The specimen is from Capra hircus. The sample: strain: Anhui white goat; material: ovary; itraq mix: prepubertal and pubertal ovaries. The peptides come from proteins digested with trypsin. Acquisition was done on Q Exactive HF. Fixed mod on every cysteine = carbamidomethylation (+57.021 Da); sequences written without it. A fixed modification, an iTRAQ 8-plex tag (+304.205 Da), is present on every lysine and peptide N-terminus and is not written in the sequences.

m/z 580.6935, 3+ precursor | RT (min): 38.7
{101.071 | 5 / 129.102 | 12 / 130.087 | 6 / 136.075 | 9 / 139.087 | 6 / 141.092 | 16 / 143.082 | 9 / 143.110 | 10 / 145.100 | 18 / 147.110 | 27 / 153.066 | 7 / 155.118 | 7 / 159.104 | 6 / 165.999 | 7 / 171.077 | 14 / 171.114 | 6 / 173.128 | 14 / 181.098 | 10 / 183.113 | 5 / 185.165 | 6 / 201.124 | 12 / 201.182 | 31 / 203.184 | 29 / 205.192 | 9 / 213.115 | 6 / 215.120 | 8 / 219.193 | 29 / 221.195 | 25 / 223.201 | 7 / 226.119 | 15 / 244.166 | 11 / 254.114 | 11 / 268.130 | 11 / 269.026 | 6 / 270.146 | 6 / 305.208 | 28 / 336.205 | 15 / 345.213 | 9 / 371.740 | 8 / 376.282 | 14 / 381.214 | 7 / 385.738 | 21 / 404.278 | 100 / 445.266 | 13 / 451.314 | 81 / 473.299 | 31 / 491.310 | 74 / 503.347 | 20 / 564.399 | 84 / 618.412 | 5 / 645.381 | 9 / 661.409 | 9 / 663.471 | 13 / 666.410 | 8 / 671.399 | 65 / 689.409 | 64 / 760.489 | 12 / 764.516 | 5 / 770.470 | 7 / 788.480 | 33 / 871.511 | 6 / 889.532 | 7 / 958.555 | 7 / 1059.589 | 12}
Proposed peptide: VSPTVTSTVLK, 99%
Mods: only the fixed ones; Molecular formula: C64[13C]14H138N18[15N]2O23; Calculated mass: 1739.0654 Da; Protein's organism: Capra hircus; Neutral mass: 1739.059 Da; Residues the ladder does not order: P3-T4
Ions assigned:
{101.071 | 5 "?" / 129.102 | 12 "?" / 130.087 | 6 "?" / 136.075 | 9 "?" / 139.087 | 6 "?" / 141.092 | 16 "?" / 143.082 | 9 "?" / 143.110 | 10 "?" / 145.100 | 18 "?" / 147.110 | 27 "?" / 153.066 | 7 "?" / 155.118 | 7 "?" / 159.104 | 6 "?" / 165.999 | 7 "?" / 171.077 | 14 "?" / 171.114 | 6 "?" / 173.128 | 14 "int(TV-28)" / 181.098 | 10 "?" / 183.113 | 5 "int(TV-18)" / 185.165 | 6 "?" / 201.124 | 12 "int(TV)" / 201.182 | 31 "?" / 203.184 | 29 "?" / 205.192 | 9 "?" / 213.115 | 6 "?" / 215.120 | 8 "?" / 219.193 | 29 "?" / 221.195 | 25 "?" / 223.201 | 7 "?" / 226.119 | 15 "?" / 244.166 | 11 "?" / 254.114 | 11 "?" / 268.130 | 11 "?" / 269.026 | 6 "?" / 270.146 | 6 "?" / 305.208 | 28 "?" / 336.205 | 15 "?" / 345.213 | 9 "?" / 371.740 | 8 "?" / 376.282 | 14 "a1" / 381.214 | 7 "?" / 385.738 | 21 "?" / 404.278 | 100 "b1" / 445.266 | 13 "?" / 451.314 | 81 "y1" / 473.299 | 31 "b2-18" / 491.310 | 74 "b2" / 503.347 | 20 "?" / 564.399 | 84 "y2" / 618.412 | 5 "?" / 645.381 | 9 "?" / 661.409 | 9 "?" / 663.471 | 13 "y3" / 666.410 | 8 "?" / 671.399 | 65 "b4-18" / 689.409 | 64 "b4" / 760.489 | 12 "?" / 764.516 | 5 "y4" / 770.470 | 7 "b5-18" / 788.480 | 33 "b5" / 871.511 | 6 "b6-18" / 889.532 | 7 "b6" / 958.555 | 7 "b7-18" / 1059.589 | 12 "b8-18"}